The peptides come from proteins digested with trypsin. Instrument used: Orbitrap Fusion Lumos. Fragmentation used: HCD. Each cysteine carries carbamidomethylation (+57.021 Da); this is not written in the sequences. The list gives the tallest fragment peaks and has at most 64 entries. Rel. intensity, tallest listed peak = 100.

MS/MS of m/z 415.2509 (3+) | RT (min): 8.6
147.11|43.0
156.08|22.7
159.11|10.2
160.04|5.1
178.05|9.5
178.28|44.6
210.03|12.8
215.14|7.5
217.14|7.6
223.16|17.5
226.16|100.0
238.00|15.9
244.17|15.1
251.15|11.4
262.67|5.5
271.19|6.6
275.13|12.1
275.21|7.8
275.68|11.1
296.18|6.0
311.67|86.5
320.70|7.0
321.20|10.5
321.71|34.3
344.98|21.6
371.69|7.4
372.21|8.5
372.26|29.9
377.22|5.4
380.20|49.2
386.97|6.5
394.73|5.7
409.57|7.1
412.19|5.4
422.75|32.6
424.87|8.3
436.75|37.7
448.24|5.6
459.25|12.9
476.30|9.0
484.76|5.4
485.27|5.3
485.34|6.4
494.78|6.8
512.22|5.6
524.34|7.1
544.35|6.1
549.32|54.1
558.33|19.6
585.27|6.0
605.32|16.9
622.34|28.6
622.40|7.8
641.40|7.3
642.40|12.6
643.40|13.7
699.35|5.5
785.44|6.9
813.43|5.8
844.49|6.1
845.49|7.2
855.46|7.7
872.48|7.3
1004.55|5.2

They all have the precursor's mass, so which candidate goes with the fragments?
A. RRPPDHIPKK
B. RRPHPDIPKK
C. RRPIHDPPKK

Final answer: A, RRPPDHIPKK. Tally of matched b and y ions: 12 for A, 9 for B and 7 for C.

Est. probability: 99%
Fragment assignments: 147.11 [y1], 275.21 [y2], 296.18 [b2-NH3], 311.67 [b5++], 371.69 [b6-NH3++], 372.26 [y3], 380.20 [b6++], 409.57 [prec-NH3+++], 436.75 [b7++], 476.30 [internal HIPK], 485.27 [b8++], 485.34 [y4], 549.32 [b9++], 605.32 [b5-NH3], 622.34 [b5], 622.40 [y5], 844.49 [a7], 855.46 [b7-NH3], 872.48 [b7]